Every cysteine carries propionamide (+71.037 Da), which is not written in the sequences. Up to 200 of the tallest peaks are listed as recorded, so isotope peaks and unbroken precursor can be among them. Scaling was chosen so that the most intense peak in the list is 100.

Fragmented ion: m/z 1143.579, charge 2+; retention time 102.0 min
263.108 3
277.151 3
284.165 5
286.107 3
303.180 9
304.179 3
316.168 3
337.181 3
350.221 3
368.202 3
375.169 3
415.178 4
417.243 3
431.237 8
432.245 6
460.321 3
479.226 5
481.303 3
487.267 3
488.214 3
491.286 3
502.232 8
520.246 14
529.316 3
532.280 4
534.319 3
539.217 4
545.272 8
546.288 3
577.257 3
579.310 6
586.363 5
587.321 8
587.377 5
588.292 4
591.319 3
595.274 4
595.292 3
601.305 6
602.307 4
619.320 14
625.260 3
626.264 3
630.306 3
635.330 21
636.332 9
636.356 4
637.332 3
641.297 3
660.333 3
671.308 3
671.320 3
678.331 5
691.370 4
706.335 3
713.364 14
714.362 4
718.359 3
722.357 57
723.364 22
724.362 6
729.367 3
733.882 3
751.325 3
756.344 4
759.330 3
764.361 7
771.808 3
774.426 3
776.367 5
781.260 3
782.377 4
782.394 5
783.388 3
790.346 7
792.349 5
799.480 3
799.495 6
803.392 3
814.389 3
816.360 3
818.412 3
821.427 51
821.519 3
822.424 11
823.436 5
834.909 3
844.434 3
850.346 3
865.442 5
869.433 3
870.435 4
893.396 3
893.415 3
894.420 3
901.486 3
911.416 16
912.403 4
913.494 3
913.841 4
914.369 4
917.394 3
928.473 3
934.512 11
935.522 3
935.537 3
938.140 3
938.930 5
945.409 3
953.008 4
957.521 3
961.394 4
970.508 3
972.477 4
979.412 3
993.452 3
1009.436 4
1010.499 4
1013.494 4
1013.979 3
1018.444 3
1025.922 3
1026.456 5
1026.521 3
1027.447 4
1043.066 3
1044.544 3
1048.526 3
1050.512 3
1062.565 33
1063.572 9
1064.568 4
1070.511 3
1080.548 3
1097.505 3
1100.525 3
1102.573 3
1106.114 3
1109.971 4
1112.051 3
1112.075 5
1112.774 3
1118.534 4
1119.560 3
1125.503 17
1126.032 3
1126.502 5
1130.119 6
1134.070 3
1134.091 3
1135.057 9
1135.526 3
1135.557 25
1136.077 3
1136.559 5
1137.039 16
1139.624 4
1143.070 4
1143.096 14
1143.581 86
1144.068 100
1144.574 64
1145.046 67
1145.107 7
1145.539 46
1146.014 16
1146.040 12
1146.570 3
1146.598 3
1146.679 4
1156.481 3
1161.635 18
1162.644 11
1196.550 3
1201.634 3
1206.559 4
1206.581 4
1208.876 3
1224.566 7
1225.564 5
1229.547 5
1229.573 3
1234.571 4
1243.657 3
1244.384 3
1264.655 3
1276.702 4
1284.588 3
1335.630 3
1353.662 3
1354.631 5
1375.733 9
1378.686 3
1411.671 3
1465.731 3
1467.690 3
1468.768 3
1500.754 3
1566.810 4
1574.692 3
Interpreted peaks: prec^2 1143.581, y7 722.357, y8 821.427, y10 1062.565, y7 iso1 723.364, y6 635.330, y11 1161.635, b10 1125.503, b8 911.416, b6 619.320, b5 520.246, y8 iso1 822.424, y11 iso1 1162.644, y9 934.512, y13 1375.733, prec-17^2 1135.057, y3 303.180, y6 iso1 636.332, y10 iso1 1063.572, y4 431.237, b5-18 502.232, b7-18 764.361, b11 1224.566, y7 iso2 724.362, b6-18 601.305, b11 iso1 1225.564, b10 iso1 1126.502, b9 1026.456, b6-18 iso1 602.307, y10 iso2 1064.568, b11-18 1206.581, int M[Oxidation]VYE 539.217, b7 782.377, a6 591.319, b8-18 iso1 894.420, y9 iso1 935.522, b12-17 1335.630, b8-18 893.415, b13 1465.731, y12-17 1243.657, y6 iso2 637.332, y10-18 1044.544
Peptide candidates: {"SATLM[Oxidation]VYEDVVQIVSGFQGAR": 0.99}
Theoretical neutral mass: 2285.1362 Da
Share of listed intensity explained: 37%
Bond coverage: 13 of 20
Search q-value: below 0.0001
Protein match: Protein FAM171A1 (FAM171A1, Q5VUB5)
Residues: 122-142
Protein's organism: Homo sapiens
Observed mass: 2285.143 Da
Residues the ladder does not order: S1-M5, G16-F17, G19-R21

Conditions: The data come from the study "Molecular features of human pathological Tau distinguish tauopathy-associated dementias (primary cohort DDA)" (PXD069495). Sample from Homo sapiens. Sample conditions: material: cerebral cortex; clinical group: chronic traumatic encephalopathy; extract: sarkosyl-insoluble fraction. Digested with trypsin. Measurements were performed with timsTOF Pro as the instrument.